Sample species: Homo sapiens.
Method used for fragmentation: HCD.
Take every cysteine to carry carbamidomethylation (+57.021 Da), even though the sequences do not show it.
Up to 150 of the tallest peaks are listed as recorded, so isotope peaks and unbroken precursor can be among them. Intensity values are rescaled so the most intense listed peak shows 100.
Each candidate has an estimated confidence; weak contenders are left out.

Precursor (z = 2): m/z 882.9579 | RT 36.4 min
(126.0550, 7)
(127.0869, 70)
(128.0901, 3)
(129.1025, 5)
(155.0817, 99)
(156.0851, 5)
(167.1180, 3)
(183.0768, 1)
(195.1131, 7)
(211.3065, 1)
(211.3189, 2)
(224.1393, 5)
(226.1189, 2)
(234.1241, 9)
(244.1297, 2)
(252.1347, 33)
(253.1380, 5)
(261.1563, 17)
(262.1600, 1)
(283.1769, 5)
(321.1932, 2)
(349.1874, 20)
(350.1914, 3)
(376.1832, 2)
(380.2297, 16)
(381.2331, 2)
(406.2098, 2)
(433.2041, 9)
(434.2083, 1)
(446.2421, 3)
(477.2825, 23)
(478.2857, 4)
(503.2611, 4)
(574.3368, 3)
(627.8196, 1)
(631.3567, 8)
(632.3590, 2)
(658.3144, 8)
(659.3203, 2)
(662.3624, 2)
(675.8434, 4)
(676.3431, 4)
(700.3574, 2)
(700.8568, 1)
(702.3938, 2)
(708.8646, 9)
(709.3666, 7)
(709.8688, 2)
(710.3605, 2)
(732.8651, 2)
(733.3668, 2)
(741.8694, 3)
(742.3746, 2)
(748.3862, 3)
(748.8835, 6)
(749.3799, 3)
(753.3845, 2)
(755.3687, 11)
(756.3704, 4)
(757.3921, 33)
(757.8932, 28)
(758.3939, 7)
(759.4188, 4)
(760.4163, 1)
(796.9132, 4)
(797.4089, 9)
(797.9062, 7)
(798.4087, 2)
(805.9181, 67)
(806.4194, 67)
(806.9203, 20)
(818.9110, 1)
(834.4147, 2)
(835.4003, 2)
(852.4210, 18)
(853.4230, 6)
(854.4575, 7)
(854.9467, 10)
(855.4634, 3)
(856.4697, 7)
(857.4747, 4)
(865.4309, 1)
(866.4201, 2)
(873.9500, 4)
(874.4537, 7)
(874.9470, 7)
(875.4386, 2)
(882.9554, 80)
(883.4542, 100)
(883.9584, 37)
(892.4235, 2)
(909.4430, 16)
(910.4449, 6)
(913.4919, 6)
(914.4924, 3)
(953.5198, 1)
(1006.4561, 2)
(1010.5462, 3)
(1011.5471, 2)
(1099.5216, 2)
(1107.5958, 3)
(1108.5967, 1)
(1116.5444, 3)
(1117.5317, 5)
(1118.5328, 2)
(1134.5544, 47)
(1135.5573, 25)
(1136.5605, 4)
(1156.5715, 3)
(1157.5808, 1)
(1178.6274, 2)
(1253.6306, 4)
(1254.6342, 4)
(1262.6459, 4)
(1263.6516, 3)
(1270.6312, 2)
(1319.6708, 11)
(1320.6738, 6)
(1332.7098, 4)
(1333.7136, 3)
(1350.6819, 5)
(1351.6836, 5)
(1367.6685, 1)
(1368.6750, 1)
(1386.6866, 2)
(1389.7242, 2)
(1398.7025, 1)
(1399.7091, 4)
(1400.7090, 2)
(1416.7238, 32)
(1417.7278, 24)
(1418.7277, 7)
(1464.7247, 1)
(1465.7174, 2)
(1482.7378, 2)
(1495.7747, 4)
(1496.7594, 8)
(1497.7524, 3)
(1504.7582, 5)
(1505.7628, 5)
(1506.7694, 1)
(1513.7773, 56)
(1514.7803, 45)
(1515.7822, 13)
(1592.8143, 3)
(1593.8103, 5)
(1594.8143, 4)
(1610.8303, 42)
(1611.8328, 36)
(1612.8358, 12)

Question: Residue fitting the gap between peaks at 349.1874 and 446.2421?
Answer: Between the peaks lies a gap of 97.0547, matching proline (P), for which the residue mass is 97.0528.

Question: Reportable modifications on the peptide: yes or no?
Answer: The answer is no.

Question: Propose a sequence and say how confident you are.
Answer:
1. GPPPPGKPQGPPPQGDNK (high)

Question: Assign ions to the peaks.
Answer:
| m/z | ion |
|---|---|
| 127.0869 | a2 |
| 128.0901 | a2 13C |
| 129.1025 | y1-H2O |
| 155.0817 | b2 |
| 156.0851 | b2 13C |
| 167.1180 | int. PP-CO |
| 195.1131 | int. PP |
| 224.1393 | a3 |
| 226.1189 | int. PQ |
| 234.1241 | b3-H2O |
| 244.1297 | y2-NH3 |
| 252.1347 | b3 |
| 253.1380 | b3 13C |
| 261.1563 | y2 |
| 262.1600 | y2 13C |
| 283.1769 | int. PGK |
| 321.1932 | a4 |
| 349.1874 | b4 |
| 350.1914 | b4 13C |
| 376.1832 | y3 |
| 380.2297 | int. PPGK |
| 381.2331 | int. PPGK 13C |
| 433.2041 | y4 |
| 434.2083 | y4 13C |
| 446.2421 | b5 |
| 477.2825 | int. PPPGK |
| 478.2857 | int. PPPGK 13C |
| 503.2611 | b6 |
| 574.3368 | int. PPPPGK |
| 631.3567 | b7 |
| 632.3590 | b7 13C |
| 658.3144 | y6 |
| 659.3203 | y6 13C |
| 700.3574 | y14-NH3^2+ |
| 700.8568 | y14-NH3^2+ 13C |
| 708.8646 | y14^2+ |
| 709.3666 | y14^2+ 13C |
| 709.8688 | y14^2+ 13C2 |
| 748.3862 | y15-H2O^2+ |
| 748.8835 | y15-NH3^2+ |
| 749.3799 | y15-NH3^2+ 13C |
| 755.3687 | y7 |
| 756.3704 | y7 13C |
| 757.3921 | y15^2+ |
| 757.8932 | y15^2+ 13C |
| 758.3939 | y15^2+ 13C2 |
| 796.9132 | y16-H2O^2+ |
| 797.4089 | y16-NH3^2+ |
| 797.9062 | y16-NH3^2+ 13C |
| 798.4087 | y16-NH3^2+ 13C2 |
| 805.9181 | y16^2+ |
| 806.4194 | y16^2+ 13C |
| 806.9203 | y16^2+ 13C2 |
| 834.4147 | y8-H2O |
| 835.4003 | y8-NH3 |
| 852.4210 | y8 |
| 853.4230 | y8 13C |
| 856.4697 | b9 |
| 857.4747 | b9 13C |
| 873.9500 | p-H2O^2+ |
| 874.4537 | p-H2O^2+ 13C |
| 882.9554 | p^2+ |
| 883.4542 | p^2+ 13C |
| 883.9584 | p^2+ 13C2 |
| 892.4235 | y9-NH3 |
| 909.4430 | y9 |
| 910.4449 | y9 13C |
| 913.4919 | b10 |
| 914.4924 | b10 13C |
| 1010.5462 | b11 |
| 1011.5471 | b11 13C |
| 1107.5958 | b12 |
| 1108.5967 | b12 13C |
| 1116.5444 | y11-H2O |
| 1117.5317 | y11-NH3 |
| 1118.5328 | y11-NH3 13C |
| 1134.5544 | y11 |
| 1135.5573 | y11 13C |
| 1136.5605 | y11 13C2 |
| 1262.6459 | y12 |
| 1263.6516 | y12 13C |
| 1319.6708 | y13 |
| 1320.6738 | y13 13C |
| 1332.7098 | b14 |
| 1333.7136 | b14 13C |
| 1389.7242 | b15 |
| 1398.7025 | y14-H2O |
| 1399.7091 | y14-NH3 |
| 1400.7090 | y14-NH3 13C |
| 1416.7238 | y14 |
| 1417.7278 | y14 13C |
| 1418.7277 | y14 13C2 |
| 1495.7747 | y15-H2O |
| 1496.7594 | y15-NH3 |
| 1497.7524 | y15-NH3 13C |
| 1504.7582 | b16 |
| 1505.7628 | b16 13C |
| 1506.7694 | b16 13C2 |
| 1513.7773 | y15 |
| 1514.7803 | y15 13C |
| 1515.7822 | y15 13C2 |
| 1592.8143 | y16-H2O |
| 1593.8103 | y16-NH3 |
| 1594.8143 | y16-NH3 13C |
| 1610.8303 | y16 |
| 1611.8328 | y16 13C |
| 1612.8358 | y16 13C2 |